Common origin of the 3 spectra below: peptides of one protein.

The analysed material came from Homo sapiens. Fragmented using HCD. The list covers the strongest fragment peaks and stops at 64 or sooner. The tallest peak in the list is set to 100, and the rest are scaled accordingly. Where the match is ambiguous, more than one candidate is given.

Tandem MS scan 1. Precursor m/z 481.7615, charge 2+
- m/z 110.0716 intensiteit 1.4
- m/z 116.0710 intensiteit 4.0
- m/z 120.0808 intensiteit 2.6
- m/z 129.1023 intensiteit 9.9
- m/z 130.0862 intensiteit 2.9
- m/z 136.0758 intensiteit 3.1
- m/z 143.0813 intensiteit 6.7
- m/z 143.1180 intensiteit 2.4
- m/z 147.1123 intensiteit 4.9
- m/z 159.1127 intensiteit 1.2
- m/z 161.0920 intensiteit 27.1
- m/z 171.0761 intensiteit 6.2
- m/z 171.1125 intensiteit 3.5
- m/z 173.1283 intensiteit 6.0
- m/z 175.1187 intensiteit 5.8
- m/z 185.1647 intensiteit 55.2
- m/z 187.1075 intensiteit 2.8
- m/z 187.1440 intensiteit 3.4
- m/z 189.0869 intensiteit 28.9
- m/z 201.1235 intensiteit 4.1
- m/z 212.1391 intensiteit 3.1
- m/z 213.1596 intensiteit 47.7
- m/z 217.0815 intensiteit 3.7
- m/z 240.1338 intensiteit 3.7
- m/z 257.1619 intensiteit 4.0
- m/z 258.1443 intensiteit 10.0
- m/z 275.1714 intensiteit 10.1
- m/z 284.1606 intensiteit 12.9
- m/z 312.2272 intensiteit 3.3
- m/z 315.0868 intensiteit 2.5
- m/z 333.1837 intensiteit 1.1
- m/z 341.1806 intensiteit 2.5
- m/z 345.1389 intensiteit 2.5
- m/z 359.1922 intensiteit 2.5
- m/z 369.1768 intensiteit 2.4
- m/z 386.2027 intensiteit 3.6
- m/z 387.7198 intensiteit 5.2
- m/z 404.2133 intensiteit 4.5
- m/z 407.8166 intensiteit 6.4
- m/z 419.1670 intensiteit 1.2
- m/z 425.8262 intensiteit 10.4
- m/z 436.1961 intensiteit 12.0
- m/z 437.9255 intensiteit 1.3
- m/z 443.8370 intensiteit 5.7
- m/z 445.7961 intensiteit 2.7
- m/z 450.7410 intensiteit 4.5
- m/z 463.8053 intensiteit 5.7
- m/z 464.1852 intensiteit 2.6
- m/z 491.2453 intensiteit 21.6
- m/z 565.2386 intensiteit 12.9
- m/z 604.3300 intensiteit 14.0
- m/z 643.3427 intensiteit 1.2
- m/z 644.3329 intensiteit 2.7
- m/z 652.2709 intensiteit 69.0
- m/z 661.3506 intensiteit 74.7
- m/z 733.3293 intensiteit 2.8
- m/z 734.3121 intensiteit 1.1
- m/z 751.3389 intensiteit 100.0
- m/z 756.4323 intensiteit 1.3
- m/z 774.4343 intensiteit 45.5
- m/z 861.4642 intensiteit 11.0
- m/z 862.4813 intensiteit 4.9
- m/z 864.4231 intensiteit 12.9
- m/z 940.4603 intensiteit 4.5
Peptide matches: {"TSLGLSEQK": "very high, 99%"}
Peaks accounted for:
- m/z 110.0716 intensiteit 1.4 "unassigned"
- m/z 116.0710 intensiteit 4.0 "unassigned"
- m/z 120.0808 intensiteit 2.6 "unassigned"
- m/z 129.1023 intensiteit 9.9 "y1-H2O+"
- m/z 130.0862 intensiteit 2.9 "y1-NH3+"
- m/z 136.0758 intensiteit 3.1 "unassigned"
- m/z 143.0813 intensiteit 6.7 "unassigned"
- m/z 143.1180 intensiteit 2.4 "unassigned"
- m/z 147.1123 intensiteit 4.9 "y1+"
- m/z 159.1127 intensiteit 1.2 "unassigned"
- m/z 161.0920 intensiteit 27.1 "a2+"
- m/z 171.0761 intensiteit 6.2 "b2-H2O+"
- m/z 171.1125 intensiteit 3.5 "unassigned"
- m/z 173.1283 intensiteit 6.0 "unassigned"
- m/z 175.1187 intensiteit 5.8 "unassigned"
- m/z 185.1647 intensiteit 55.2 "unassigned"
- m/z 187.1075 intensiteit 2.8 "unassigned"
- m/z 187.1440 intensiteit 3.4 "unassigned"
- m/z 189.0869 intensiteit 28.9 "b2+"
- m/z 201.1235 intensiteit 4.1 "unassigned"
- m/z 212.1391 intensiteit 3.1 "unassigned"
- m/z 213.1596 intensiteit 47.7 "unassigned"
- m/z 217.0815 intensiteit 3.7 "unassigned"
- m/z 240.1338 intensiteit 3.7 "unassigned"
- m/z 257.1619 intensiteit 4.0 "y2-H2O+"
- m/z 258.1443 intensiteit 10.0 "y2-NH3+"
- m/z 275.1714 intensiteit 10.1 "y2+"
- m/z 284.1606 intensiteit 12.9 "b3-H2O+"
- m/z 312.2272 intensiteit 3.3 "unassigned"
- m/z 315.0868 intensiteit 2.5 "unassigned"
- m/z 333.1837 intensiteit 1.1 "unassigned"
- m/z 341.1806 intensiteit 2.5 "b4-H2O+"
- m/z 345.1389 intensiteit 2.5 "int SEQ"
- m/z 359.1922 intensiteit 2.5 "b4+"
- m/z 369.1768 intensiteit 2.4 "unassigned"
- m/z 386.2027 intensiteit 3.6 "y3-H2O+"
- m/z 387.7198 intensiteit 5.2 "y7++"
- m/z 404.2133 intensiteit 4.5 "y3+"
- m/z 407.8166 intensiteit 6.4 "unassigned"
- m/z 419.1670 intensiteit 1.2 "unassigned"
- m/z 425.8262 intensiteit 10.4 "unassigned"
- m/z 436.1961 intensiteit 12.0 "unassigned"
- m/z 437.9255 intensiteit 1.3 "unassigned"
- m/z 443.8370 intensiteit 5.7 "unassigned"
- m/z 445.7961 intensiteit 2.7 "unassigned"
- m/z 450.7410 intensiteit 4.5 "unassigned"
- m/z 463.8053 intensiteit 5.7 "unassigned"
- m/z 464.1852 intensiteit 2.6 "unassigned"
- m/z 491.2453 intensiteit 21.6 "y4+"
- m/z 565.2386 intensiteit 12.9 "unassigned"
- m/z 604.3300 intensiteit 14.0 "y5+"
- m/z 643.3427 intensiteit 1.2 "y6-H2O+"
- m/z 644.3329 intensiteit 2.7 "unassigned"
- m/z 652.2709 intensiteit 69.0 "unassigned"
- m/z 661.3506 intensiteit 74.7 "y6+"
- m/z 733.3293 intensiteit 2.8 "unassigned"
- m/z 734.3121 intensiteit 1.1 "unassigned"
- m/z 751.3389 intensiteit 100.0 "unassigned"
- m/z 756.4323 intensiteit 1.3 "unassigned"
- m/z 774.4343 intensiteit 45.5 "y7+"
- m/z 861.4642 intensiteit 11.0 "y8+"
- m/z 862.4813 intensiteit 4.9 "unassigned"
- m/z 864.4231 intensiteit 12.9 "unassigned"
- m/z 940.4603 intensiteit 4.5 "unassigned"

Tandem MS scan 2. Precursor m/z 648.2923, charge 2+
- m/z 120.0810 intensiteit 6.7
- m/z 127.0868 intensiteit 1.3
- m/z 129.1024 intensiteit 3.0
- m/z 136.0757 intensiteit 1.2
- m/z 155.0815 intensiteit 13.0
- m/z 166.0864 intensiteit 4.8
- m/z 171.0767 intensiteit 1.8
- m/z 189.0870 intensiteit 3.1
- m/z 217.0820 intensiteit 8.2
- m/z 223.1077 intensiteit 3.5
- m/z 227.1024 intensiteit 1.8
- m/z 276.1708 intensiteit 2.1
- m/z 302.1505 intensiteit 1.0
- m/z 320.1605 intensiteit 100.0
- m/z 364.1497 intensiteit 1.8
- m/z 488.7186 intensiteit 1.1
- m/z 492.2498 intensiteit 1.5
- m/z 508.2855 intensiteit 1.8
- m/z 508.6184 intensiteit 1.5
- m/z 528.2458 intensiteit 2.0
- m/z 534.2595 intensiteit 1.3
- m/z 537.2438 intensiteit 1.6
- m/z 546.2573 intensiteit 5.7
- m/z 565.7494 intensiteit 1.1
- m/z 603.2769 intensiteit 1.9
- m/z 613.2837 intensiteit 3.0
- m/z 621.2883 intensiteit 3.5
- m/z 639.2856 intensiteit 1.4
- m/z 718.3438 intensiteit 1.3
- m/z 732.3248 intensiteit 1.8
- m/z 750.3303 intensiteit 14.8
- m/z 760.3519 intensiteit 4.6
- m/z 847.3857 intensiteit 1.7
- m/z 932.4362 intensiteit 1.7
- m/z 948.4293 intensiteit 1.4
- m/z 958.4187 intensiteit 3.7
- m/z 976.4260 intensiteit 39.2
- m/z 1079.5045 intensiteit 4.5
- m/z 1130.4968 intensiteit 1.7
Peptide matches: {"TDFKEEPEPGF": "very high, 99%"}
Peaks accounted for:
- m/z 120.0810 intensiteit 6.7 "Imm-F"
- m/z 127.0868 intensiteit 1.3 "int PG-CO"
- m/z 129.1024 intensiteit 3.0 "unassigned"
- m/z 136.0757 intensiteit 1.2 "unassigned"
- m/z 155.0815 intensiteit 13.0 "int PG"
- m/z 166.0864 intensiteit 4.8 "y1+"
- m/z 171.0767 intensiteit 1.8 "unassigned"
- m/z 189.0870 intensiteit 3.1 "a2+"
- m/z 217.0820 intensiteit 8.2 "b2+"
- m/z 223.1077 intensiteit 3.5 "y2+"
- m/z 227.1024 intensiteit 1.8 "int EP"
- m/z 276.1708 intensiteit 2.1 "int FK"
- m/z 302.1505 intensiteit 1.0 "y3-H2O+"
- m/z 320.1605 intensiteit 100.0 "y3+"
- m/z 364.1497 intensiteit 1.8 "b3+"
- m/z 488.7186 intensiteit 1.1 "b8++"
- m/z 492.2498 intensiteit 1.5 "b4+"
- m/z 508.2855 intensiteit 1.8 "unassigned"
- m/z 508.6184 intensiteit 1.5 "unassigned"
- m/z 528.2458 intensiteit 2.0 "y5-H2O+"
- m/z 534.2595 intensiteit 1.3 "int FKEE"
- m/z 537.2438 intensiteit 1.6 "b9++"
- m/z 546.2573 intensiteit 5.7 "y5+"
- m/z 565.7494 intensiteit 1.1 "b10++"
- m/z 603.2769 intensiteit 1.9 "b5-H2O+"
- m/z 613.2837 intensiteit 3.0 "unassigned"
- m/z 621.2883 intensiteit 3.5 "b5+"
- m/z 639.2856 intensiteit 1.4 "parent-H2O++"
- m/z 718.3438 intensiteit 1.3 "unassigned"
- m/z 732.3248 intensiteit 1.8 "b6-H2O+"
- m/z 750.3303 intensiteit 14.8 "b6+"
- m/z 760.3519 intensiteit 4.6 "unassigned"
- m/z 847.3857 intensiteit 1.7 "b7+"
- m/z 932.4362 intensiteit 1.7 "y8+"
- m/z 948.4293 intensiteit 1.4 "a8+"
- m/z 958.4187 intensiteit 3.7 "b8-H2O+"
- m/z 976.4260 intensiteit 39.2 "b8+"
- m/z 1079.5045 intensiteit 4.5 "y9+"
- m/z 1130.4968 intensiteit 1.7 "b10+"

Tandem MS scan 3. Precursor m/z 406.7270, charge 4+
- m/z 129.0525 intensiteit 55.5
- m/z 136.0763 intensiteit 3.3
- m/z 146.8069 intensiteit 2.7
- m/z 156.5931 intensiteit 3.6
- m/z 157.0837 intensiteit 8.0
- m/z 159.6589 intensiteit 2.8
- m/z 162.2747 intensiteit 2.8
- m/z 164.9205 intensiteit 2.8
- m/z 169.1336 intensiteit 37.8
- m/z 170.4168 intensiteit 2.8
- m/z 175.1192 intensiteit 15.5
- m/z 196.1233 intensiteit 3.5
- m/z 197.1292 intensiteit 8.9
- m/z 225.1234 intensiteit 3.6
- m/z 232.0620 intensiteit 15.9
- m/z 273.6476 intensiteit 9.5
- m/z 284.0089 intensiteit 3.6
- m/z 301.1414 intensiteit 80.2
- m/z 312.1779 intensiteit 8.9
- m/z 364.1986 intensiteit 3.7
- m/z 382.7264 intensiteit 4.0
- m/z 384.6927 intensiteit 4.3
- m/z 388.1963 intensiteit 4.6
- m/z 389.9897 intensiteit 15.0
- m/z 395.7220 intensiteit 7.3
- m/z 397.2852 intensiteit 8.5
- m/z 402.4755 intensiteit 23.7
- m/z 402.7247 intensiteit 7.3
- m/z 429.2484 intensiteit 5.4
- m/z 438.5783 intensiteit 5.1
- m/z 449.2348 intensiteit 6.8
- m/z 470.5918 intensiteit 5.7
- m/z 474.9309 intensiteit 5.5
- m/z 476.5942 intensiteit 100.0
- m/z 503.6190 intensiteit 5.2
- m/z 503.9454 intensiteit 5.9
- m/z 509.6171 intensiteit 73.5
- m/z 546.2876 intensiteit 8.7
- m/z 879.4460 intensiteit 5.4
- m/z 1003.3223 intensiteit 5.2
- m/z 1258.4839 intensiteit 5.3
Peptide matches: {"PVAYRVKYTPHHR": "very high, 98%"}
Peaks accounted for:
- m/z 129.0525 intensiteit 55.5 "unassigned"
- m/z 136.0763 intensiteit 3.3 "Imm-Y"
- m/z 146.8069 intensiteit 2.7 "unassigned"
- m/z 156.5931 intensiteit 3.6 "y2++"
- m/z 157.0837 intensiteit 8.0 "unassigned"
- m/z 159.6589 intensiteit 2.8 "unassigned"
- m/z 162.2747 intensiteit 2.8 "unassigned"
- m/z 164.9205 intensiteit 2.8 "unassigned"
- m/z 169.1336 intensiteit 37.8 "a2+"
- m/z 170.4168 intensiteit 2.8 "unassigned"
- m/z 175.1192 intensiteit 15.5 "y1+"
- m/z 196.1233 intensiteit 3.5 "unassigned"
- m/z 197.1292 intensiteit 8.9 "b2+"
- m/z 225.1234 intensiteit 3.6 "y3++"
- m/z 232.0620 intensiteit 15.9 "unassigned"
- m/z 273.6476 intensiteit 9.5 "y4++"
- m/z 284.0089 intensiteit 3.6 "unassigned"
- m/z 301.1414 intensiteit 80.2 "unassigned"
- m/z 312.1779 intensiteit 8.9 "y2+"
- m/z 364.1986 intensiteit 3.7 "unassigned"
- m/z 382.7264 intensiteit 4.0 "unassigned"
- m/z 384.6927 intensiteit 4.3 "unassigned"
- m/z 388.1963 intensiteit 4.6 "unassigned"
- m/z 389.9897 intensiteit 15.0 "unassigned"
- m/z 395.7220 intensiteit 7.3 "unassigned"
- m/z 397.2852 intensiteit 8.5 "unassigned"
- m/z 402.4755 intensiteit 23.7 "parent-NH3++++"
- m/z 402.7247 intensiteit 7.3 "parent-NH3++++ 13C"
- m/z 429.2484 intensiteit 5.4 "unassigned"
- m/z 438.5783 intensiteit 5.1 "unassigned"
- m/z 449.2348 intensiteit 6.8 "y3+"
- m/z 470.5918 intensiteit 5.7 "unassigned"
- m/z 474.9309 intensiteit 5.5 "unassigned"
- m/z 476.5942 intensiteit 100.0 "y11+++"
- m/z 503.6190 intensiteit 5.2 "unassigned"
- m/z 503.9454 intensiteit 5.9 "unassigned"
- m/z 509.6171 intensiteit 73.5 "y12+++"
- m/z 546.2876 intensiteit 8.7 "y4+"
- m/z 879.4460 intensiteit 5.4 "unassigned"
- m/z 1003.3223 intensiteit 5.2 "unassigned"
- m/z 1258.4839 intensiteit 5.3 "unassigned"

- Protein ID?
  Glutamine--tRNA ligase (QARS1, P47897).

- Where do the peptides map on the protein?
  TSLGLSEQK (11-19), PVAYRVKYTPHHR (415-427), TDFKEEPEPGF (617-627).

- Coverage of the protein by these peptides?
  They account for 33 of the protein's 775 residues (4%).